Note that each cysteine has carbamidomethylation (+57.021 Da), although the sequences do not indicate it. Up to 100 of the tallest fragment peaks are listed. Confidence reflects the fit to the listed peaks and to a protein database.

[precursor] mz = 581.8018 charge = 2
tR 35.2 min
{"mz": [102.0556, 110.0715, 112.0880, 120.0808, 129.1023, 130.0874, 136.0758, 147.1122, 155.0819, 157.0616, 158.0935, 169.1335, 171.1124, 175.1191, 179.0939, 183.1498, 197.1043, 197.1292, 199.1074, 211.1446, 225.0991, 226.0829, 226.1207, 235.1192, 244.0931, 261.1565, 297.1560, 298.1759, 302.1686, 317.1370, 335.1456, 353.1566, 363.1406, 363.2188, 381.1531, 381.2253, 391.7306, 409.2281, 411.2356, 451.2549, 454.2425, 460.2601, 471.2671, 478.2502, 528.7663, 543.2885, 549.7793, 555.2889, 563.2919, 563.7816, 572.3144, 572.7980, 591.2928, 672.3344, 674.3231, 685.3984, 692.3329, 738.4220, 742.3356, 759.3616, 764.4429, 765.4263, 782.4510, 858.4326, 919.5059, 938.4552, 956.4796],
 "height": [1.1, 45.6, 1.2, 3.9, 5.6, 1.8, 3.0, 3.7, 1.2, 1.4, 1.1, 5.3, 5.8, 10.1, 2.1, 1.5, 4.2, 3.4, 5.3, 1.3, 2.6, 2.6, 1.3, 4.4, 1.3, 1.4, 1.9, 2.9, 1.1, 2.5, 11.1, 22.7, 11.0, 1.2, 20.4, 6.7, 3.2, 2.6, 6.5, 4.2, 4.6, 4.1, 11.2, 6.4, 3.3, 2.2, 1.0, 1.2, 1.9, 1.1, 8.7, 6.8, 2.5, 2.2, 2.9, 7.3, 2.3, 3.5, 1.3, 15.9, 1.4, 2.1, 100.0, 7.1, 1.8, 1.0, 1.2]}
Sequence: (fo)-QSHPLTPAQR
Posterior probability: 0.90
Modified residues: formylation on the N-terminus
Molecular formula: C49H79N17O16
Calculated mass: 1161.5891 Da
Precursor mass error: -0.0 ppm
Share of listed intensity explained: 73%
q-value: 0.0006
Source protein: UDP-glucuronosyltransferase 3A1 (Ugt3a1, Q3UP75)
Location: 445-454
Taxon: Mus musculus
Measured neutral mass: 1161.589 Da
Order not fixed by the main ion series: P7-Q9
Explained peaks: 175.1191 -> y1 | 471.2671 -> y4 | 572.3144 -> y5 | 685.3984 -> y6 | 782.4510 -> y7 | 391.7306 -> y7²⁺ | 919.5059 -> y8 | 460.2601 -> y8²⁺ | 157.0616 -> b1 | 244.0931 -> b2 | 381.1531 -> b3 | 591.2928 -> b5 | 692.3329 -> b6 | 158.0935 -> y1-NH3 | 454.2425 -> y4-NH3 | 555.2889 -> y5-NH3 | 764.4429 -> y7-H2O | 765.4263 -> y7-NH3 | 451.2549 -> y8-H2O²⁺ | 226.0829 -> b2-H2O | 363.1406 -> b3-H2O | 674.3231 -> b6-H2O | 353.1566 -> a3 | 563.2919 -> a5 | 572.7980 -> parent-H2O²⁺ | 171.1124 -> int(TP-CO) | 183.1498 -> int(PL-CO) | 197.1043 -> int(SH-CO) | 199.1074 -> int(TP) | 211.1446 -> int(PL) | 225.0991 -> int(SH) | 235.1192 -> int(HP) | 297.1560 -> int(PAQ) | 110.0715 -> imm. H | 112.0880 -> imm. R-NH3

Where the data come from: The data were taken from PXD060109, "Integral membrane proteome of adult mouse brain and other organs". Species of origin: Mus musculus. Sample details: genotype: wild type; material: kidney; extract: integral membrane fraction (carbonate-extracted); time: adult. The proteins had been digested by trypsin.